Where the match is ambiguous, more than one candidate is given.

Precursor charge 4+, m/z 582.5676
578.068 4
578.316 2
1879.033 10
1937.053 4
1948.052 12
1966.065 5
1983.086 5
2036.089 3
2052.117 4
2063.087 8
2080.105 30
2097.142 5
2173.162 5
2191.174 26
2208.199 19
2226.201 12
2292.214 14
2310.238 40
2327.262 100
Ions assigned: 1879.03 -> b15, 1966.07 -> b16 +S, 2080.11 -> b17 +N, 2208.20 -> b18 +K, 1948.05 -> b16-H2O, 2063.09 -> b17-NH3, 2191.17 -> b18-NH3, 2052.12 -> a17, 578.07 -> precursor-H2O++++, 578.32 -> precursor-NH3++++, 2327.26 -> precursor
Putative IDs:
1. VQRLTYRRRLSYNTASNKT (low, 60%)

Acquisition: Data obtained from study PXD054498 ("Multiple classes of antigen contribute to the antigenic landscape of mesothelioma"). Species of origin: Homo sapiens. The study maps the HLA class I immunopeptidome of mesothelioma to find candidate vaccine antigens such as cancer-testis antigens, endogenous retrovirus peptides and modified peptides. This deposit holds four pleural effusion cell samples, one per patient with epithelioid mesothelioma, each analysed once; there is no control group. Recorded for this sample: material: pleural effusion cells; clinical group: epithelioid malignant pleural mesothelioma; extract: HLA class I peptides (W6/32 immunoprecipitation). Was there a digestion step? No, the peptides were measured without protease treatment. Instrument: Bruker Daltonics timsTOF series.